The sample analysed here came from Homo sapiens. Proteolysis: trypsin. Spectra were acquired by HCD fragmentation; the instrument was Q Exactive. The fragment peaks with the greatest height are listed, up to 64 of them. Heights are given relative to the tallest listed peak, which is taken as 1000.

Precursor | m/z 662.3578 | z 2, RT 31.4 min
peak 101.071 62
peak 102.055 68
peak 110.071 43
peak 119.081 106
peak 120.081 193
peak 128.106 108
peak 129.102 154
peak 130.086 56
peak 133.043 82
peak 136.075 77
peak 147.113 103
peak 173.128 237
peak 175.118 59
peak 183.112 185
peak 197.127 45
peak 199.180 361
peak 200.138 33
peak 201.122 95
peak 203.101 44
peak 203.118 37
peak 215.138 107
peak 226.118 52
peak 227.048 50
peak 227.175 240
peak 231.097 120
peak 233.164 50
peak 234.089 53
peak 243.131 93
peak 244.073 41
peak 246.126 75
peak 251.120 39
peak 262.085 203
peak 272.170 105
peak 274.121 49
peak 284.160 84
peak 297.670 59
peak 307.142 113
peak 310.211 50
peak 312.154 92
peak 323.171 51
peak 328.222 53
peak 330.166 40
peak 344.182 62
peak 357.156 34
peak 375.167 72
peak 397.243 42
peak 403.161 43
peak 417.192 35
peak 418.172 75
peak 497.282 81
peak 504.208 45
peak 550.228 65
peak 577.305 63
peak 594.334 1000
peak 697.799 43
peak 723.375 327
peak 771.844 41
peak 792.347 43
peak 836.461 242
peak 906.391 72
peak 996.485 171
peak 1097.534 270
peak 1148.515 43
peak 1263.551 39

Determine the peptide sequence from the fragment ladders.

The neutral mass calculated from the precursor m/z 662.3578 and charge 2+ is 1322.701 Da.

With water plus a proton (19.018) as the starting point, the y ladder from the C-terminus reads:
y1 175.118: +156.100 = R
y2 272.170: +97.052 = P
y4 497.282: +225.112 = a gap consistent with P + Q
y5 594.334: +97.052 = P
y6 723.375: +129.041 = E
y7 836.461: +113.086 = L/I
y8 996.485: +160.024 = C(+57.02)
y9 1097.534: +101.049 = T
Gap from the last y ion to MH+: 226.17 = tentatively L/I + L/I

The b ions, taken from the N-terminus, build up from a proton (1.007):
b2 227.175: +226.168 = tentatively L/I + L/I
b3 328.222: +101.047 = T

Result: [gap 226.168]TC[Carbamidomethyl]LEP[gap 225.112]PR, incomplete where a mass is shown. L stands for leucine or isoleucine, which have the same mass.

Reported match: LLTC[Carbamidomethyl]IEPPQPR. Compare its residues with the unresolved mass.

- LL: calculated 226.168, observed 226.168
- PQ: calculated 225.111, observed 225.112
Its calculated mass is 1322.702 Da, and the precursor gives 1322.701.

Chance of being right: 0.99
Assignments: 175.12 [y1+] | 272.17 [y2+] | 497.28 [y4+] | 594.33 [y5+] | 297.67 [y5++] | 723.38 [y6+] | 836.46 [y7+] | 996.49 [y8+] | 1097.53 [y9+] | 227.18 [b2+] | 328.22 [b3+] | 577.31 [y5-NH3+] | 310.21 [b3-H2O+] | 199.18 [a2+] | 197.13 [int. LT-H2O] | 215.14 [int. LT] | 226.12 [int. PQ] | 234.09 [int. TC[Carbamidomethyl]-CO] | 243.13 [int. IE] | 244.07 [int. TC[Carbamidomethyl]-H2O] | 246.13 [int. C[Carbamidomethyl]I-CO] | 262.09 [int. TC[Carbamidomethyl]] | 274.12 [int. C[Carbamidomethyl]I] | 323.17 [int. PPQ] | 357.16 [int. LTC[Carbamidomethyl]-H2O] | 375.17 [int. LTC[Carbamidomethyl]] | 403.16 [int. C[Carbamidomethyl]IE] | 504.21 [int. TC[Carbamidomethyl]IE] | 101.07 [imm Q] | 102.06 [imm E] | 133.04 [imm C(cam)]
Probably mixed in: VTELFMDNKNELDQC[Carbamidomethyl]K (3+, m/z 661.98): 147.11 [y1+] | 201.12 [b2+] | 307.14 [y2+] | 330.17 [b3+] | 550.23 [y4+] | 792.35 [y6+] | 906.39 [y7+] | 1263.55 [y10+]